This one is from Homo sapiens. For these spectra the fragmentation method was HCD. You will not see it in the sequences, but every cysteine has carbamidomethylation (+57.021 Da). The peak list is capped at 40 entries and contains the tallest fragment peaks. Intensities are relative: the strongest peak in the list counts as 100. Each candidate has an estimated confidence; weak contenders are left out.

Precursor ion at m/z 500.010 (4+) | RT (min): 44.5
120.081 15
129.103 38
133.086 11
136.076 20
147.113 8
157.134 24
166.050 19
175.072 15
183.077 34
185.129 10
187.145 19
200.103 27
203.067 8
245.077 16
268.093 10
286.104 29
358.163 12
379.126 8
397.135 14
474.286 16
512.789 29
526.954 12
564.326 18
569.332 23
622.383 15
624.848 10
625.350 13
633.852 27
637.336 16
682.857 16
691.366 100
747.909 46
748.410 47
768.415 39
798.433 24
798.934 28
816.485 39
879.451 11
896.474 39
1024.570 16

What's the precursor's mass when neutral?
With 1.00728 as the proton mass, (m/z − 1.00728) × 4 = 1996.011 Da.

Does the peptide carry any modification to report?
None to report.

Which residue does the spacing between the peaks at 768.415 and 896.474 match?
Gap 128.059: glutamine (Q), residue mass 128.059.

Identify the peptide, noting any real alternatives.
AQDSTLDEIKQGFNFRK 99%

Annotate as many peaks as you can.
- 147.11: y1
- 564.33: y4
- 768.42: y6
- 896.47: y7
- 1024.57: y8
- 512.79: y8 2+
- 569.33: y9 2+
- 633.85: y10 2+
- 691.37: y11 2+
- 747.91: y12 2+
- 798.43: y13 2+
- 200.10: b2
- 129.10: y1-H2O
- 879.45: y7-NH3
- 624.85: y10-H2O 2+
- 682.86: y11-NH3 2+
- 183.08: b2-NH3
- 175.07: int. DS-CO
- 203.07: int. DS
- 245.08: int. DE
- 358.16: int. LDE
- 120.08: immonium F
- 625.35: y10-H2O 2+ iso1
- 748.41: y12 2+ iso1
- 798.93: y13 2+ iso1